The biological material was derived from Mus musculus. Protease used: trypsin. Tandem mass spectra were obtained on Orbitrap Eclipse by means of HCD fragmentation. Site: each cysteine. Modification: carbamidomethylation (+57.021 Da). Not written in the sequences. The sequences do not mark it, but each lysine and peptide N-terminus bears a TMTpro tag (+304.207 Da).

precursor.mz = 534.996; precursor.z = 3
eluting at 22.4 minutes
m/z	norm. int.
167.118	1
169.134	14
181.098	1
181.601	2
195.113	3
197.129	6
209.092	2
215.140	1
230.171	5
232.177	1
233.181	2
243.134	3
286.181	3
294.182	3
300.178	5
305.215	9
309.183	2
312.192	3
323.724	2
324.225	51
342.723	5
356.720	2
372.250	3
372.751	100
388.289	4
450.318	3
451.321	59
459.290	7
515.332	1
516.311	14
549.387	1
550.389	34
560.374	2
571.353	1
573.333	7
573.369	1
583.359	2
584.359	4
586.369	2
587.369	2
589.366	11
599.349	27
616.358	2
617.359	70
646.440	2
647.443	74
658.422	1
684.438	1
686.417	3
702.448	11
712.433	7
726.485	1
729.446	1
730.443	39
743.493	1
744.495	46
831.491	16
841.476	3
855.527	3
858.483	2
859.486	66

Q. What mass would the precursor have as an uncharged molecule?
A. The calculation (m/z − 1.00728) × 3 returns 1601.966 Da.

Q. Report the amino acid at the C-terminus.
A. Lysine [K].

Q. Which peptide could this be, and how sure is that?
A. PGGTLEPPVK, probability 99%

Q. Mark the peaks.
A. 451.321 [y1]; 550.389 [y2]; 647.443 [y3]; 324.225 [y3(2+)]; 744.495 [y4]; 372.751 [y4(2+)]; 459.290 [b2]; 516.311 [b3]; 617.359 [b4]; 730.443 [b5]; 859.486 [b6]; 726.485 [y4-H2O]; 855.527 [y5-H2O]; 599.349 [b4-H2O]; 712.433 [b5-H2O]; 841.476 [b6-H2O]; 589.366 [a4]; 702.448 [a5]; 831.491 [a6]; 167.118 [int PP-CO]; 169.134 [int PV-CO]; 195.113 [int PP]; 197.129 [int PV]; 215.140 [int TL]; 243.134 [int LE]; 294.182 [int PPV]; 305.215 [intact tag]